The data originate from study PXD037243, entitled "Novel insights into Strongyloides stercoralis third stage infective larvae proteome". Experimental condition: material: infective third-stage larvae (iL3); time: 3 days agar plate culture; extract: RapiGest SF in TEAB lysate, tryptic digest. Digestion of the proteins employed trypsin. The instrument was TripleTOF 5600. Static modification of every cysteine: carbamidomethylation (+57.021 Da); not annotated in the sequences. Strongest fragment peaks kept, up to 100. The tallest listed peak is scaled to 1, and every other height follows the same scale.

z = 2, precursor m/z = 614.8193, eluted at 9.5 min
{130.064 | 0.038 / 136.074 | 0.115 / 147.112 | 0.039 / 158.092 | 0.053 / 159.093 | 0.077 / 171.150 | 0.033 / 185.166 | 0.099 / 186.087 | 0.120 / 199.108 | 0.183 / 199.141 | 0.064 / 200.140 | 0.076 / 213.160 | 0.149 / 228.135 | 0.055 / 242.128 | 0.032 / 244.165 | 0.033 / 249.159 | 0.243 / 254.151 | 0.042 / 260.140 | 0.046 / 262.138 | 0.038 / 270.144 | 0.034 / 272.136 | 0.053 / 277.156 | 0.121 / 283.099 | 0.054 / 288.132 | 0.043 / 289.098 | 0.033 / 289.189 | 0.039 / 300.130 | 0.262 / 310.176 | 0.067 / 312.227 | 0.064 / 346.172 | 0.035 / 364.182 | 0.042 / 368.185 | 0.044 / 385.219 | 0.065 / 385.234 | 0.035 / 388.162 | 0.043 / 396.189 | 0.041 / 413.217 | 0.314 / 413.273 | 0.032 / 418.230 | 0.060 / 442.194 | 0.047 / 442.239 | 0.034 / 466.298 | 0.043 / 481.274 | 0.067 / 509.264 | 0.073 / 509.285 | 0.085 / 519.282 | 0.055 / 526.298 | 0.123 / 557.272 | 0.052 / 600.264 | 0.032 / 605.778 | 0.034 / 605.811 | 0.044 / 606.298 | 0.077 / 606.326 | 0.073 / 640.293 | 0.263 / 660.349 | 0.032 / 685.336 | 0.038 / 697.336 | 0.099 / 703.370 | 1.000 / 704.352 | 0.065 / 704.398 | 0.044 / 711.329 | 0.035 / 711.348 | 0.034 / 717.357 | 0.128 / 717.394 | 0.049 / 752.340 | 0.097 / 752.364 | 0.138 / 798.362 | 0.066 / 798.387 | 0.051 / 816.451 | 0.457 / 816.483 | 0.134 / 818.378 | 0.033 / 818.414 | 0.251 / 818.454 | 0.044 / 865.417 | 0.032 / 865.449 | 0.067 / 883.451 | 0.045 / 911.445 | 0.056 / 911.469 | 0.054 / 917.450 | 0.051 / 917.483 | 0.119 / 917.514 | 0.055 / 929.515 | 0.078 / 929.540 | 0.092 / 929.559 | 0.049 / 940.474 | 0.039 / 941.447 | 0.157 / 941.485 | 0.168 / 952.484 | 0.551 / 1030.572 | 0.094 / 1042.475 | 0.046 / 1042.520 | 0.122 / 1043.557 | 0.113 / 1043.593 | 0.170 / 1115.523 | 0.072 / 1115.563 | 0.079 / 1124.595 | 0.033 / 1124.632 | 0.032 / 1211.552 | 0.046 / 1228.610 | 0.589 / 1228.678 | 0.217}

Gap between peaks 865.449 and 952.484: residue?
Measured gap 87.035 versus residue mass 87.032: a match to serine (S).

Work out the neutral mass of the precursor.
1227.624 Da, the result of (m/z minus 1.00728) times 2.

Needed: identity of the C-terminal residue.
Residue: lysine (K).

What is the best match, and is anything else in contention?
IYSINEGYAAK
Est. probability: 99%

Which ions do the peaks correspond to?
Y immonium: 136.074
y1: 147.112
y2-H2O: 200.140
a2: 249.159
b2: 277.156
y3: 289.189
b3-H2O: 346.172
b3: 364.182
y5: 509.264
parent-H2O^2: 605.811
parent-NH3^2: 606.298
y7: 752.364
y8: 865.449
y9: 952.484
y10: 1115.523

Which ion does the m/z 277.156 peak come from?
m/z 277.156 is assigned as b2, that is, the first 2 residues (IY), charge 1+.

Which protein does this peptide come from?
Fructose-1,6-bisphosphatase isozyme 2 (A0A0K0ESQ9), residues 213 to 223.

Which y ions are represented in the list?
y1, y3, y5, y7, y8, y9 and y10.